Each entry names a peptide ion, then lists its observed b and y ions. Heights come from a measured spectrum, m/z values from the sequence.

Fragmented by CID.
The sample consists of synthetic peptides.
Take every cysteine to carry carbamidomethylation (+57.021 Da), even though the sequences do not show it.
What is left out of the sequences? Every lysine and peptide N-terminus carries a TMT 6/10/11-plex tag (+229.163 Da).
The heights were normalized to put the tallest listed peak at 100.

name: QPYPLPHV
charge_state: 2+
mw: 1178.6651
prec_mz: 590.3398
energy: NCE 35
m_z: [828.4817, 531.8004, 352.1979, 358.2288, 618.3448, 562.3348, 255.1452, 822.4509, 715.3976, 925.5345]
height: [100, 58, 41, 16, 16, 8, 7, 6, 2, 2]
ann: ["b5", "b7^2", "y3", "b1", "b3", "y5", "y2", "y7", "b4", "b6"]

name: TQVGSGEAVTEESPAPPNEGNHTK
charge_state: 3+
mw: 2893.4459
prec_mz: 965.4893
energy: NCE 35
m_z: [611.8225, 1222.6378, 1058.5680, 1672.8228, 695.8674, 888.4624, 1390.7277, 1504.7328, 739.3835, 1417.7008, 785.4467, 1125.5850, 1159.6156, 477.3234, 558.3448, 563.2961, 615.3663, 1288.6582, 376.2757, 459.2765, 614.3823, 702.3984, 914.4893, 918.9499, 1293.6749, 647.3411, 1028.5322, 1477.7596, 514.7698, 759.4199, 803.9048, 1004.0027, 1169.0614, 1209.5721, 393.2270, 728.4252, 1068.5239, 1218.5957, 1260.0961]
height: [100, 35, 25, 18, 16, 15, 14, 13, 12, 11, 8, 8, 7, 6, 6, 6, 5, 5, 4, 4, 4, 4, 4, 4, 4, 3, 3, 3, 2, 2, 2, 2, 2, 2, 1, 1, 1, 1, 1]
ann: ["y9^2", "y9", "b9", "b15", "y11^2", "b7", "y11", "b13", "y12^2", "b12", "y5", "y8", "b10", "y2", "b3", "y8^2", "b4", "b11", "y1", "b2", "y3", "b5", "y6", "y15^2", "y10", "y10^2", "y7", "y12", "y7^2", "b6", "y13^2", "y17^2", "y21^2", "b22^2", "y5^2", "y4", "y18^2", "y22^2", "b23^2"]

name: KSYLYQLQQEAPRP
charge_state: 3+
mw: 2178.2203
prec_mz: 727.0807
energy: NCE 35
m_z: [621.3683, 870.4902, 677.9104, 557.3391, 906.0088, 475.8074, 440.2616, 697.3628, 741.9397, 938.5054, 825.4213, 419.2654, 805.9689, 369.2245, 569.3042, 1066.5640, 1229.6273, 950.6075, 674.4601, 1113.6709, 337.7337, 587.4281, 1241.7294, 837.5234, 272.1717, 1354.8135, 671.8593, 796.9070, 954.5352, 1032.5857, 1342.7114, 294.2177, 533.7856, 1482.8721, 1592.8068]
height: [100, 48, 41, 35, 33, 31, 26, 25, 25, 25, 24, 23, 22, 13, 12, 12, 9, 8, 6, 6, 5, 5, 5, 4, 3, 3, 2, 2, 2, 2, 2, 1, 1, 1, 1]
ann: ["b6^2", "b10^2", "b7^2", "b5^2", "b11^2", "b4^2", "y4", "y6", "b8^2", "y8", "y7", "b3^2", "b9^2", "y3", "y5", "y9", "y10", "b4", "b2", "b5", "b2^2", "b1", "b6", "b3", "y2", "b7", "y11^2", "y13^2", "b12^2", "b13^2", "y11", "b1^2", "y9^2", "b8", "y13"]

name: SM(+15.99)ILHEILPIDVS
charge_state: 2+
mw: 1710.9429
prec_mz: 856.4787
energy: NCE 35
m_z: [754.4232, 803.9575, 1182.6754, 591.8413, 530.2820, 535.2993, 1069.5913, 640.3677, 643.3661, 478.7573, 696.9097, 827.4647, 956.5073, 690.4058, 577.3217, 756.4502, 698.3812, 1022.5517]
height: [100, 75, 71, 42, 29, 23, 19, 11, 11, 10, 8, 8, 7, 6, 4, 3, 2, 2]
ann: ["b11^2", "b12^2", "b8", "b8^2", "y5", "b7^2", "b7", "b9^2", "y6", "b6^2", "b10^2", "b5", "b6", "b4", "b3", "y7", "y12^2", "y9"]

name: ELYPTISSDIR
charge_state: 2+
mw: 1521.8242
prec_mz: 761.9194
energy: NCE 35
m_z: [472.2969, 359.2128, 1235.6357, 288.2030, 635.3602, 444.7429, 888.4785, 1051.5419, 1348.7197, 732.4130, 1164.6259, 289.1506, 345.6927, 690.3781, 833.4606, 946.5447, 490.2620, 577.2940, 582.8166]
height: [100, 93, 42, 27, 22, 18, 17, 8, 8, 5, 5, 3, 3, 3, 3, 3, 2, 2, 2]
ann: ["b2", "b1", "b9", "y2", "b3", "y8^2", "y8", "y9", "b10", "b4", "y10", "y5^2", "y6^2", "y6", "b5", "b6", "y4", "y5", "y10^2"]

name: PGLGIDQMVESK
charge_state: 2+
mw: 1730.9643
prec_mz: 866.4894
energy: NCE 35
m_z: [782.4610, 950.5178, 376.2757, 463.3078, 674.8708, 1269.6710, 592.3503, 1065.5448, 1235.6503, 497.3285, 554.3500, 667.4340, 691.4188, 822.4592, 910.5195, 1041.5601, 1140.6284, 1356.7031, 384.2444, 618.3288, 1178.6288, 1405.7559]
height: [100, 54, 38, 31, 31, 31, 23, 23, 23, 15, 15, 15, 15, 15, 15, 15, 15, 15, 8, 8, 8, 8]
ann: ["b6", "y6", "y1", "y2", "y10^2", "b10", "y3", "y7", "y9", "b3", "b4", "b5", "y4", "y5", "b7", "b8", "b9", "b11", "b2", "y9^2", "y8", "y11"]